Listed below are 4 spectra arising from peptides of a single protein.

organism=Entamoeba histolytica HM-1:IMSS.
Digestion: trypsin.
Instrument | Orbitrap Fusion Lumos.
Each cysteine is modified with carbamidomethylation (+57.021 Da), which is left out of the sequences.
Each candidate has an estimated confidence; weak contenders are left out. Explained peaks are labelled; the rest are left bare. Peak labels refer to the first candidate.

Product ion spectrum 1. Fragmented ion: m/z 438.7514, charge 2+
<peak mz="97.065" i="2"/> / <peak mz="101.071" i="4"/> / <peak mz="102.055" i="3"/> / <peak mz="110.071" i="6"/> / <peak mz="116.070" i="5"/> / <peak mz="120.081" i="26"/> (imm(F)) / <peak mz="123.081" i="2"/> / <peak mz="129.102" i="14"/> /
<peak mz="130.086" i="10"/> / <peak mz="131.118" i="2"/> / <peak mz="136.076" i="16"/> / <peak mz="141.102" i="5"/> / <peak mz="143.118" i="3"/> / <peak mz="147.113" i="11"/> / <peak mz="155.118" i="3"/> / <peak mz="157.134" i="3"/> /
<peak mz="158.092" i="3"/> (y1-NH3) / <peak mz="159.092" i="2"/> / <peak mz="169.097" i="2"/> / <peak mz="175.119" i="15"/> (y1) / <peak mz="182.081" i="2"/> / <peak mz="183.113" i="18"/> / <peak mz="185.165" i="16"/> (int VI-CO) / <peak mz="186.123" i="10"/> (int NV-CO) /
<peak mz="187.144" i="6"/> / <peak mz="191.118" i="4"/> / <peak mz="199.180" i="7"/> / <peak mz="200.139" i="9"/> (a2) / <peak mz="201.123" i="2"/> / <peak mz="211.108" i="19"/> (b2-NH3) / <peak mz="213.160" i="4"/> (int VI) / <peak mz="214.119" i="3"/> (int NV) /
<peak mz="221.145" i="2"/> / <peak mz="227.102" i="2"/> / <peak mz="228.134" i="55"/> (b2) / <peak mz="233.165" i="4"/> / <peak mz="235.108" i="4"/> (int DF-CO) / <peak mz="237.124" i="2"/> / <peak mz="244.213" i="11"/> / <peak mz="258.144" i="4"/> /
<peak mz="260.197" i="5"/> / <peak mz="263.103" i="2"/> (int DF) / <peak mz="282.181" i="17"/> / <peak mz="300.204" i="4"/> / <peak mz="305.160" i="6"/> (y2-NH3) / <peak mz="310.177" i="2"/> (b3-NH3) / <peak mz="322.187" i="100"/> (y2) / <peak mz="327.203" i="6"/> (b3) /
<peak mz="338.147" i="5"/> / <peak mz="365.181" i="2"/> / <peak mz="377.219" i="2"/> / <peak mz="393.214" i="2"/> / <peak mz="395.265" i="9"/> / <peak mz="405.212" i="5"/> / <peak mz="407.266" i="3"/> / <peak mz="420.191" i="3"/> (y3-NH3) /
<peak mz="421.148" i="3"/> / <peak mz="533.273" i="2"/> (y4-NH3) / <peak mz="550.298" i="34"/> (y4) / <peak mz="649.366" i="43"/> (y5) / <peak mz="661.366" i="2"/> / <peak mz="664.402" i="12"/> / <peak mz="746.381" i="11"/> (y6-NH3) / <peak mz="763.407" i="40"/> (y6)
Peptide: LNVIDFR (confidence 99%)

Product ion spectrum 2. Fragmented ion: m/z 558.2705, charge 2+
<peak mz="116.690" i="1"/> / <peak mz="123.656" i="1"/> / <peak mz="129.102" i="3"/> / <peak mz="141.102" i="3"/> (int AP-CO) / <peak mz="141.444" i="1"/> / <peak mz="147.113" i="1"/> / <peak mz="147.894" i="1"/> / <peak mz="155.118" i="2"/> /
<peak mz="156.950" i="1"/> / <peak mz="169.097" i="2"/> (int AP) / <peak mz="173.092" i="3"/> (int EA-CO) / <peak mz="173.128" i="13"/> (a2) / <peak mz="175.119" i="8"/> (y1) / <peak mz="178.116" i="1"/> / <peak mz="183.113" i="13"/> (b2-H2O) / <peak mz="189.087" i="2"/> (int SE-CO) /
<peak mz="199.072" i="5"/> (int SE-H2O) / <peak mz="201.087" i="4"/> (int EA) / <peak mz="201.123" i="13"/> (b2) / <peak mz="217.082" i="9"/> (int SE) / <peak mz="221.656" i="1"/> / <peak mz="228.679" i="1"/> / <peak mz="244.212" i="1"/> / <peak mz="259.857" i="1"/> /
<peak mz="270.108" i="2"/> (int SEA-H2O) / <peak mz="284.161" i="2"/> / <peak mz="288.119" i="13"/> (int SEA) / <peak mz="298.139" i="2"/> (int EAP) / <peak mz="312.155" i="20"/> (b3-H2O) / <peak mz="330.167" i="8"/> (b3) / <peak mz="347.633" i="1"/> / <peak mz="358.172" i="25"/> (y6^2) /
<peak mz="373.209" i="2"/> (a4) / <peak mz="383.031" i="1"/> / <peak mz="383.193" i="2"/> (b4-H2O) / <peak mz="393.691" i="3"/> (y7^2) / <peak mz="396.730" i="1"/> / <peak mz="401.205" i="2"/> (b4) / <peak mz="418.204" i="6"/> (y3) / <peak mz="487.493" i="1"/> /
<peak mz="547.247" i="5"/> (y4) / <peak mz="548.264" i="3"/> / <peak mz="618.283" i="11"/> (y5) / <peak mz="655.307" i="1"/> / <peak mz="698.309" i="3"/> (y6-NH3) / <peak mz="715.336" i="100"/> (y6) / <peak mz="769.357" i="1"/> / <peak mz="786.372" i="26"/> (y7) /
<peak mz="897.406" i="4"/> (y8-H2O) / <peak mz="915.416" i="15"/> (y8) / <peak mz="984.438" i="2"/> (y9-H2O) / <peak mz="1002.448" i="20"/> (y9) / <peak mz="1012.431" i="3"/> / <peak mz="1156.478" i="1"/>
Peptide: LSEAPAENER (confidence 99%)

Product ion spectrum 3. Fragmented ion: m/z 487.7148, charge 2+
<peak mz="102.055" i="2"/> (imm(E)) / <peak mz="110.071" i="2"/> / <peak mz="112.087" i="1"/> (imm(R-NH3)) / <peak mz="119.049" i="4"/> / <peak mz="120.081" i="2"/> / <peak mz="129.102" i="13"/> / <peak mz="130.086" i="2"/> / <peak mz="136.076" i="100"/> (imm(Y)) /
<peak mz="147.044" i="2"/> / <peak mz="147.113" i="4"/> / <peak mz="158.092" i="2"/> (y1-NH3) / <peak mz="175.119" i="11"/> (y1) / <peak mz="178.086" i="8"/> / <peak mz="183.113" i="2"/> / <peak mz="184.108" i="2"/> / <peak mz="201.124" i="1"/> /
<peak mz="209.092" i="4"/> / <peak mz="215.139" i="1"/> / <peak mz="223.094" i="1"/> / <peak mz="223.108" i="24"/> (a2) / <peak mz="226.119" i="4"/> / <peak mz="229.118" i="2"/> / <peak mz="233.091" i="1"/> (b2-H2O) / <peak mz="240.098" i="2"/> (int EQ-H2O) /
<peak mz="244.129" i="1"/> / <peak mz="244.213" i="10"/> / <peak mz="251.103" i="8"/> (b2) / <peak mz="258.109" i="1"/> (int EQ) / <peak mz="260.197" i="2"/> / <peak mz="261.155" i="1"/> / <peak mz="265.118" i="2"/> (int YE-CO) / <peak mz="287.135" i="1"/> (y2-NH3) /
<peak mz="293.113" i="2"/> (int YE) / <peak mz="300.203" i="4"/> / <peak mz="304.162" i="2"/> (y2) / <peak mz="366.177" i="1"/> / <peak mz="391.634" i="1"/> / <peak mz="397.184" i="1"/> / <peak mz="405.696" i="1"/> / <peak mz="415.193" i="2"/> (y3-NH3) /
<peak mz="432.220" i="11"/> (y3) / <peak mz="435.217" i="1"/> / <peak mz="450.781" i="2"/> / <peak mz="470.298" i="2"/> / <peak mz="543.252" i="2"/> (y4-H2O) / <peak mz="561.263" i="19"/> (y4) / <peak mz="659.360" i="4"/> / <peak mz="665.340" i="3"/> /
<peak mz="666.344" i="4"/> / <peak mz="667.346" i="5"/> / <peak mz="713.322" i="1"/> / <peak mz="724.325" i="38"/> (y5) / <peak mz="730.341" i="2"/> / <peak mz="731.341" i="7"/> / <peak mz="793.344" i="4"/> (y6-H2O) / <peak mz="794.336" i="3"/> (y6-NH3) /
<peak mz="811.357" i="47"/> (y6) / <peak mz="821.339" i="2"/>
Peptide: YSYEQER (confidence 99%)

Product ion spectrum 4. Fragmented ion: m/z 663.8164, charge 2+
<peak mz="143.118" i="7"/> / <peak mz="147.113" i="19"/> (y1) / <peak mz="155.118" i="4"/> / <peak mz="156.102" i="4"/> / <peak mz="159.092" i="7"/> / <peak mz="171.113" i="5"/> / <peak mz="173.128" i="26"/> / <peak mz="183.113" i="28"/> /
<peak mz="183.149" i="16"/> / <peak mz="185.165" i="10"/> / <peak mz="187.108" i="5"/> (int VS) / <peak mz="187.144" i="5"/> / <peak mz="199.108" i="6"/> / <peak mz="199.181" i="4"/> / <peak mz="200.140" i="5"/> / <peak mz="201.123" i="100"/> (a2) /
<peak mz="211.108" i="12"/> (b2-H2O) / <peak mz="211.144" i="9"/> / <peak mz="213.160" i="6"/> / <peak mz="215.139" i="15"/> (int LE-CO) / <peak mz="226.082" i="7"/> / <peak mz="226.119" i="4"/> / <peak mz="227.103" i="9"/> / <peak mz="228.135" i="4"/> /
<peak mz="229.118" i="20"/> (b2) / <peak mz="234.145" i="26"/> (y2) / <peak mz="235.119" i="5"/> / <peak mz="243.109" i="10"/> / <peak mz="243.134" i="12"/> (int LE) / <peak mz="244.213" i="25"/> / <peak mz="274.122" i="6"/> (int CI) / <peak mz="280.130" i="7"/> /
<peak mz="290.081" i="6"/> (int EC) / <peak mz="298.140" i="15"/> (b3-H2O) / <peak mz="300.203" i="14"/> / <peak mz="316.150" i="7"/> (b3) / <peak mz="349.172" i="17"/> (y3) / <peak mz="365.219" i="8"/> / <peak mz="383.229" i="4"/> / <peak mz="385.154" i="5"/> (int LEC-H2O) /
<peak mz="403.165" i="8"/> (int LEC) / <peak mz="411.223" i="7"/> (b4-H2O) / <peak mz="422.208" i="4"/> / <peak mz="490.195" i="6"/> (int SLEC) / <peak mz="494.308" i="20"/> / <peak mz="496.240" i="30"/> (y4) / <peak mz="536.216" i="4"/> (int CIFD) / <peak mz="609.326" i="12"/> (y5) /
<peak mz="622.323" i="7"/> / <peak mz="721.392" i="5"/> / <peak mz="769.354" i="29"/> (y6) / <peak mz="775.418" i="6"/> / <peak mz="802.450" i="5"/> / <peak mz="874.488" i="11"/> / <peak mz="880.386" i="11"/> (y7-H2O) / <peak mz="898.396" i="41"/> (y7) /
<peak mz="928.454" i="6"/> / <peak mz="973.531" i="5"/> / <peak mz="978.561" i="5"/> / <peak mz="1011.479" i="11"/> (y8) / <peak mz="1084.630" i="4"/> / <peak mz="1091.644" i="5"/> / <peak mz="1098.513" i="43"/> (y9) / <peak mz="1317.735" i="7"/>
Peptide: EVSLECIFDSK (confidence 99%)
Looks chimeric with: NQAETQPELEELLPHIK (3+, m/z 663.68): b2 243.109, y4 494.308, y8 978.561, y9 1091.644, y11 1317.735

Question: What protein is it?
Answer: Coronin (EHI_082080, C4M5U0).

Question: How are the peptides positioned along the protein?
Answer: LNVIDFR (192-198), EVSLECIFDSK (383-393), LSEAPAENER (835-844), YSYEQER (847-853).

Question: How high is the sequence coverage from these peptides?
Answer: A total of 35 of 896 residues (4%).